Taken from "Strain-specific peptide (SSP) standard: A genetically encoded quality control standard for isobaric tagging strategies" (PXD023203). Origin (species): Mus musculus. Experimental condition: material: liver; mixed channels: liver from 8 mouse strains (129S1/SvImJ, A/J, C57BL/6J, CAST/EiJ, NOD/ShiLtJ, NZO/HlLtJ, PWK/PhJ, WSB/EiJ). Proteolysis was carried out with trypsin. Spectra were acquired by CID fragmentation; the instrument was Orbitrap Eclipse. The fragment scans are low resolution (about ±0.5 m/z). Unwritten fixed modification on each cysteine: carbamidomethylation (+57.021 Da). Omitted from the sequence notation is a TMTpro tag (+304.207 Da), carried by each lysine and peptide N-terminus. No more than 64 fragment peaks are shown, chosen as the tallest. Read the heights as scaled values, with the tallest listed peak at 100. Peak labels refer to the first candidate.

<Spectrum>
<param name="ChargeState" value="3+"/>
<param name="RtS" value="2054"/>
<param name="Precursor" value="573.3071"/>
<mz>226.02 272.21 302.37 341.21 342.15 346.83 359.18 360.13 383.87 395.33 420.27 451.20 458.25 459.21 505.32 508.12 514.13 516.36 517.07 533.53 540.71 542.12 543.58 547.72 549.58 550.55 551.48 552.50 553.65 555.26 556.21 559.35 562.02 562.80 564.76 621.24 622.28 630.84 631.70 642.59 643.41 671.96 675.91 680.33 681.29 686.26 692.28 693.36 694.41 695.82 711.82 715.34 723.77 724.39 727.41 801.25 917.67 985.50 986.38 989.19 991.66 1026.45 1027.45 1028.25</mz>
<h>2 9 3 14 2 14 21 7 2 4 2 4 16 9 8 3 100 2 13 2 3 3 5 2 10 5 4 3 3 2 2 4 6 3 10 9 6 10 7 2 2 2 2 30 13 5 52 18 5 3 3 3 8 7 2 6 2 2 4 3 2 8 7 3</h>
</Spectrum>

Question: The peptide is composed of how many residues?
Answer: It contains 13 residues.

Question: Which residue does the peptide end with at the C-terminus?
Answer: That is arginine (R).

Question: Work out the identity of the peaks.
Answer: 514.13 y9^2+ | 692.28 b4 | 680.33 b10^2+ | 359.18 y3 | 693.36 b4 isotope | 458.25 y4 | 341.21 y3-H2O | 346.83 b4^2+ | 517.07 b7^2+ | 564.76 b8-H2O^2+ or b8-NH3^2+ | 630.84 b9^2+ | 549.58 y10^2+ | 621.24 b3 | 272.21 y2 | 1026.45 y9 | 723.77 b11^2+ | 360.13 y3 isotope | 801.25 y7 | 686.26 y6 | 556.21 y5-NH3 | 555.26 y5-H2O

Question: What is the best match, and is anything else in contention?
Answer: STQAPQDIDVSPR, almost certain